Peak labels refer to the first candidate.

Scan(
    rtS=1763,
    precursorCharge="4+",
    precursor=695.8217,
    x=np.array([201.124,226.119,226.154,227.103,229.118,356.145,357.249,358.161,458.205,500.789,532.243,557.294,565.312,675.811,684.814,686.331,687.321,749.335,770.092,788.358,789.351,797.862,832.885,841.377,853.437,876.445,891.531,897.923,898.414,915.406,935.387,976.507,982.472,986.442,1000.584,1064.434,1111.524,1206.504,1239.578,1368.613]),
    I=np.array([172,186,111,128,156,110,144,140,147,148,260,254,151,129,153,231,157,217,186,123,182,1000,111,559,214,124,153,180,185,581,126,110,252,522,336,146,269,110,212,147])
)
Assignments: 565.31 [y4], 853.44 [y6], 982.47 [y7], 1111.52 [y8], 1239.58 [y9], 1368.61 [y10], 684.81 [y10(2+)], 749.34 [y11(2+)], 797.86 [y12(2+)], 532.24 [y12(3+)], 841.38 [y13(2+)], 897.92 [y14(2+)], 557.29 [b5], 686.33 [b6], 915.41 [b8], 458.21 [b8(2+)], 986.44 [b9], 675.81 [y10-18(2+)], 789.35 [y12-17(2+)], 201.12 [internal-LS], 227.10 [internal-PE], 229.12 [internal-DI], 356.15 [internal-PEE], 358.16 [internal-EDI]
Likeliest peptide: KAEDIENDALSPEEQEEC(cam)KNYLR
Estimated confidence: confident
Modified residues: carbamidomethylation on C18; Formula: C115H182N32O46S; Theoretical neutral mass: 2779.2607 Da; Error: -1.1 ppm; Explained intensity: 72%; Protein: E3 SUMO-protein ligase RanBP2 (RANBP2, P49792); Protein's organism: Homo sapiens; Precursor neutral mass: 2779.258 Da; Order taken from the database: K1-I5, N7-D8, C18-K19, N20-R23

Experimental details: Sampled organism(s): Homo sapiens. The sample: strain: HEK293T; material: cells; treatment: paclitaxel (mitotic arrest); time: mitosis; medium: DMEM with 10% fetal bovine serum; extract: anti-FLAG immunoprecipitation, in-gel digest. Proteins were cut into peptides with trypsin. Recorded with HCD fragmentation (instrument: Q Exactive HF).